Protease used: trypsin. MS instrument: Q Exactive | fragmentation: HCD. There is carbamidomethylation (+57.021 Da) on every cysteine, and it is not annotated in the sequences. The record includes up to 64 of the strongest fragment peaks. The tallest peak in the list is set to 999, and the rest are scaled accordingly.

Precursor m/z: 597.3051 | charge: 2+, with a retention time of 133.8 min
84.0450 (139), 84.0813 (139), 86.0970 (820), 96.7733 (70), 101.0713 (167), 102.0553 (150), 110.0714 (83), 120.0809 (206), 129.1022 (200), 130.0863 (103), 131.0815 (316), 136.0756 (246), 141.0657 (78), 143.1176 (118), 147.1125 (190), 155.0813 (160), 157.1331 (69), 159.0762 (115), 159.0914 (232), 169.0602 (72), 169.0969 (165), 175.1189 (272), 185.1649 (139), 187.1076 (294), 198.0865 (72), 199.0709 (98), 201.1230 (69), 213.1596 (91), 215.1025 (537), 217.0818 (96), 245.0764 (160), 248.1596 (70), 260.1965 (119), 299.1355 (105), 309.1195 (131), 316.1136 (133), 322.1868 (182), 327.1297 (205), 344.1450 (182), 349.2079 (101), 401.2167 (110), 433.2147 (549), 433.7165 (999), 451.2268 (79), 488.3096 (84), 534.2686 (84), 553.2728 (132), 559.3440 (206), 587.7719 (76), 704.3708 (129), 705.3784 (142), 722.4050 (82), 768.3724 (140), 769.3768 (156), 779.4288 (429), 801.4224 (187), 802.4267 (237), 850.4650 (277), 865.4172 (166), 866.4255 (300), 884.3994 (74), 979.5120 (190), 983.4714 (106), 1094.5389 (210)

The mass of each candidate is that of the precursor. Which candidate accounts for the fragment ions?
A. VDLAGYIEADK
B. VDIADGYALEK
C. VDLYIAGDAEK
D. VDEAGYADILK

Answer: D (VDEAGYADILK).

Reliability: near certain, 99%
Peak labels:
imm. L/I: 86.0970
b2+: 215.1025
y7+: 779.4288
a2+: 187.1076
y8+: 850.4650
imm. Y: 136.0756
y10+: 1094.5389
y5+: 559.3440
y1-H2O+: 129.1022
y1+: 147.1125
y9+: 979.5120
b3+: 344.1450
imm. E: 102.0553
y6-NH3+: 705.3784
imm. E-H2O: 84.0450
imm. K-NH3: 84.0813
int(DEA): 316.1136
y2+: 260.1965
y1-NH3+: 130.0863
y4+: 488.3096
y6+: 722.4050